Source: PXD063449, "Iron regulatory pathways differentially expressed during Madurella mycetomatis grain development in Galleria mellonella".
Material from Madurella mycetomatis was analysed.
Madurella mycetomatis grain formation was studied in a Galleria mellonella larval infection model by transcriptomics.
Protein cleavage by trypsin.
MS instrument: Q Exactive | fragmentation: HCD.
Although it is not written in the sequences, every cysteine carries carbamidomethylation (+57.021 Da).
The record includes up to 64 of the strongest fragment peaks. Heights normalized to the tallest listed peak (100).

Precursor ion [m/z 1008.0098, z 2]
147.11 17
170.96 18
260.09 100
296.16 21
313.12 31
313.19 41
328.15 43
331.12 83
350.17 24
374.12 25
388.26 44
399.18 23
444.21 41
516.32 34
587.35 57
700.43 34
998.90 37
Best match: SGDALQAIEDEWLAQAGLK (confidence 0.90)
PTMs: none; Calculated mass: 2014.0007 Da; Mass error: +2.1 ppm; Cleavages seen: 8 of 18; Protein: Isocitrate lyase (MMYC01_208095, A0A175VZY6); Protein positions: 297-315; Protein's organism: Madurella mycetomatis; Neutral mass: 2014.005 Da
Annotation:
y1	147.11
y4	388.26
y5	516.32
y6	587.35
y7	700.43
b3	260.09
b4	331.12
b5	444.21
b4-H2O	313.12
ALQ internal	313.19
EDE internal	374.12